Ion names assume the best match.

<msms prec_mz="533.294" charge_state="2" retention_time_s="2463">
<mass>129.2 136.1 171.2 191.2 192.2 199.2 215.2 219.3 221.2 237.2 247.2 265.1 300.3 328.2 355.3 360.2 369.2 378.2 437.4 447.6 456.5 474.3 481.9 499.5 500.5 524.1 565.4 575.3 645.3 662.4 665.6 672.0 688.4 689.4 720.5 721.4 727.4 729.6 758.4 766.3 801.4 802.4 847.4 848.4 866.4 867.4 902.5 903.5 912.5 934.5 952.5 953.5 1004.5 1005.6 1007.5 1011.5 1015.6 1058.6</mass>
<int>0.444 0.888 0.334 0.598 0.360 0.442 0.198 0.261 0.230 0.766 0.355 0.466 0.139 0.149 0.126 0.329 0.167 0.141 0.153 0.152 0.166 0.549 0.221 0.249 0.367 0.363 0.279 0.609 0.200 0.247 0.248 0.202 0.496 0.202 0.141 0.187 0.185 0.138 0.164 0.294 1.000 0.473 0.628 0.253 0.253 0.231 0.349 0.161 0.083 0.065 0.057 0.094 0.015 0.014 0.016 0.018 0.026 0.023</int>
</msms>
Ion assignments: y4 = 474.3; y5 +T = 575.3; y6 +L = 688.4; y7 +L = 801.4; y8 +T = 902.5; b2 +YT = 265.1; b3 +L = 378.2; b6 +LTP = 689.4; b2-H2O = 247.2; b3-H2O = 360.2; a2 = 237.2; precursor-H2O^2 = 524.1; y7 13C = 802.4; y8 13C = 903.5
Candidate peptides:
  YTLLTPTEK, very high, 99%
PTMs: none
Monoisotopic mass: 1064.5754 Da
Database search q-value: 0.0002
Protein: Protocadherin Fat 2 (Fat2, Q5F226)
Protein's organism: Mus musculus
Order taken from the database: T7-K9

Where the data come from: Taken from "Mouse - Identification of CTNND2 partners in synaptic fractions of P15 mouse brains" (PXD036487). The sample originates from Mus musculus. Conditions of this sample: strain: Swiss; material: brain synaptic membrane fraction; time: postnatal day 15. The proteins underwent trypsin digestion. Instrument: Orbitrap Fusion (fragmentation by HCD). Expect fragment mass errors of up to 0.5 m/z.